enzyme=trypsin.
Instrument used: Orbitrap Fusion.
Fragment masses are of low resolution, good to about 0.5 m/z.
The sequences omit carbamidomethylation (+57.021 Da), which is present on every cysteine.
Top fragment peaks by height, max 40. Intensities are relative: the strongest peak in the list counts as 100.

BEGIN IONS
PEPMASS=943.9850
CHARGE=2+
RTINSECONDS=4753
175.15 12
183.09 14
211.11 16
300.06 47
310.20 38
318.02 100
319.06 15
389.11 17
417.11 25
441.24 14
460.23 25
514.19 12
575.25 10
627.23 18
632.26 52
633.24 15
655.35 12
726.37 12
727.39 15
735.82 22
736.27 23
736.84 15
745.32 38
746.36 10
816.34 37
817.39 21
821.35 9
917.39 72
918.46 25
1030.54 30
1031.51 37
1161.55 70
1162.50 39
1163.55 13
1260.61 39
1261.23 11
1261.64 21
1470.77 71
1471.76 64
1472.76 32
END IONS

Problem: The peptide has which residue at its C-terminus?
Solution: Arginine [R].

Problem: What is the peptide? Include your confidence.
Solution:
* DSDVPIVMLTALGDVADR [0.99]

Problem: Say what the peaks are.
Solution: b3 (318.02) | y9 (917.39) | y14 (1470.77) | y11 (1161.55) | y14 isotope (1471.76) | y6 (632.26) | b3-18 (300.06) | y11 isotope (1162.50) | y12 (1260.61) | y7 (745.32) | y8 (816.34) | y10 (1030.54) | b4 (417.11) | y9 isotope (918.46) | y4 (460.23) | y14^2+ (736.27) | y8 isotope (817.39) | b6 (627.23) | a4 (389.11) | y6 isotope (633.24) | y1 (175.15) | b7 (726.37) | b5 (514.19) | y5 (575.25) | y7 isotope (746.36)